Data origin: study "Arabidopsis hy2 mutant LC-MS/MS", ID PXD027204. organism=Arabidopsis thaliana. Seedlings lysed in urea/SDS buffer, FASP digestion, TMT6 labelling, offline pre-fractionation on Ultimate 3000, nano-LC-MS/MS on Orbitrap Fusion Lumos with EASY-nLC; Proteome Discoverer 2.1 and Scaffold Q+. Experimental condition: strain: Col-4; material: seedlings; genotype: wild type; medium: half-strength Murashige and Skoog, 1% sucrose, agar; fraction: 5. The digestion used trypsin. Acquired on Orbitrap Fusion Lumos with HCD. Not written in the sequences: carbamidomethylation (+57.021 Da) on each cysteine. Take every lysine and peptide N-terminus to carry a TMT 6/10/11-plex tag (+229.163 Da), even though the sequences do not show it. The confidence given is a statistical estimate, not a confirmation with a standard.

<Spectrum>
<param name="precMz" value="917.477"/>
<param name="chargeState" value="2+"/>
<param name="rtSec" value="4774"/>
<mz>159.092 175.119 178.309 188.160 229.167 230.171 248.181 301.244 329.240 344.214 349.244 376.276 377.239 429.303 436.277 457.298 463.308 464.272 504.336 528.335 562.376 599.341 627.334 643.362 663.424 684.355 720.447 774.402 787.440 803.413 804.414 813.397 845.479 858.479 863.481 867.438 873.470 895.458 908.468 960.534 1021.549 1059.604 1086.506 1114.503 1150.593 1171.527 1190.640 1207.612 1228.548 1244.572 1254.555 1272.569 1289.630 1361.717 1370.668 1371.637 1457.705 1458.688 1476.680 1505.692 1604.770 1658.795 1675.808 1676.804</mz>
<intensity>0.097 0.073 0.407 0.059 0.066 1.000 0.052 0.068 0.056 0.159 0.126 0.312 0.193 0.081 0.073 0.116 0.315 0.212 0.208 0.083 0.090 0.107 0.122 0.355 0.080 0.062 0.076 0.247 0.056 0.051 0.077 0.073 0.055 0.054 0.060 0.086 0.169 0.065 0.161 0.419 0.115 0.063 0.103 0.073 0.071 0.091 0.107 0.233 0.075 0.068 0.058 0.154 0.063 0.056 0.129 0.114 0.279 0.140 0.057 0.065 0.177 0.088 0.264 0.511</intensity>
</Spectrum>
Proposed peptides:
- FSYGED[Dehydrated]GFGTVSK (highly likely, 85%)
- something else (less likely, 15%)
Modified residues: dehydration on D6
Formula: C79[13C]8H126N16[15N]2O25
Intensity explained: 49%
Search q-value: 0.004
Measured neutral mass: 1832.939 Da
Residues the ladder does not order: D6-F8
Fragment assignments:
m/z 376.276: y1
m/z 463.308: y2
m/z 562.376: y3
m/z 663.424: y4
m/z 720.447: y5
m/z 1021.549: y8
m/z 1150.593: y9
m/z 1207.612: y10
m/z 1370.668: y11
m/z 1457.705: y12
m/z 377.239: b1
m/z 464.272: b2
m/z 627.334: b3
m/z 684.355: b4
m/z 813.397: b5
m/z 1114.503: b8
m/z 1171.527: b9
m/z 1272.569: b10
m/z 1371.637: b11
m/z 1458.688: b12
m/z 1254.555: b10-H2O
m/z 349.244: a1
m/z 436.277: a2
m/z 599.341: a3
m/z 1086.506: a8
m/z 1244.572: a10
m/z 908.468: p-H2O++
m/z 230.171: intact tag